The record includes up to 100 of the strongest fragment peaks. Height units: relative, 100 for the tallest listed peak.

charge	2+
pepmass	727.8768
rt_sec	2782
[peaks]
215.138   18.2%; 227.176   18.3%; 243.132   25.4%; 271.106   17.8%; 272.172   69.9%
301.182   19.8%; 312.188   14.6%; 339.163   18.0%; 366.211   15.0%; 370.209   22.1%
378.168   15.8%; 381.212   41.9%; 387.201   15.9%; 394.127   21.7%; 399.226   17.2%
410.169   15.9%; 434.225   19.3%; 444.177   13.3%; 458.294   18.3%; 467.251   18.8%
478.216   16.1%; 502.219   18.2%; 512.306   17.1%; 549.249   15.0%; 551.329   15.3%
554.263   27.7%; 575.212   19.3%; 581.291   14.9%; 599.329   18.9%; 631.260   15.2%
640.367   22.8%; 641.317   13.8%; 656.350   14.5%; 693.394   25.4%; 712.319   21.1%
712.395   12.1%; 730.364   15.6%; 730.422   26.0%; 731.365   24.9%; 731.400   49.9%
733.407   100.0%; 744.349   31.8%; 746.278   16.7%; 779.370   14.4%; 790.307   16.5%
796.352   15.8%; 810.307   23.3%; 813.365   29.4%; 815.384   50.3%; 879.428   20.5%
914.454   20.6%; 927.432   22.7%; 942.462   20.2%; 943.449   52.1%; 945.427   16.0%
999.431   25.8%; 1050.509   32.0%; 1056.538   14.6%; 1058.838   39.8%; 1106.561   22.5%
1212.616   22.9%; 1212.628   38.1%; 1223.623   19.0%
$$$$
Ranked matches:
- ELVGLQAIEDDPR [0.99]
Chemical formula: C62H103N17O23 | Precursor error: -1.5 ppm | Share of listed intensity explained: 32% | Cleavages seen: 9 of 12 | Precursor neutral mass: 1453.739 Da | Order not shown by the fragments: E1-L2, V3-G4, P12-R13
Annotation: 215.138 -> a2+; 243.132 -> b2+; 272.172 -> y2+; 370.209 -> internal GLQA; 381.212 -> b4-H2O+; 387.201 -> y3+; 399.226 -> b4+; 502.219 -> y4+; 512.306 -> b5+; 631.260 -> y5+; 640.367 -> b6+; 693.394 -> b7-H2O+; 744.349 -> y6+; 815.384 -> y7+; 943.449 -> y8+; 1056.538 -> y9+; 1212.616 -> y11+

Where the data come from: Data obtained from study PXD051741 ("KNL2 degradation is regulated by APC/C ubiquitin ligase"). The biological material was derived from Arabidopsis thaliana. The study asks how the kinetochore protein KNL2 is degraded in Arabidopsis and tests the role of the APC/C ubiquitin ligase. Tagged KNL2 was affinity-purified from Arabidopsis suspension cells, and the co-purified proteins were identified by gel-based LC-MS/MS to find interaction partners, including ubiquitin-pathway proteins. The sample: extract: IgG bead affinity purification, in-gel tryptic digest. Digestion enzyme: trypsin. The instrument in this experiment was maXis.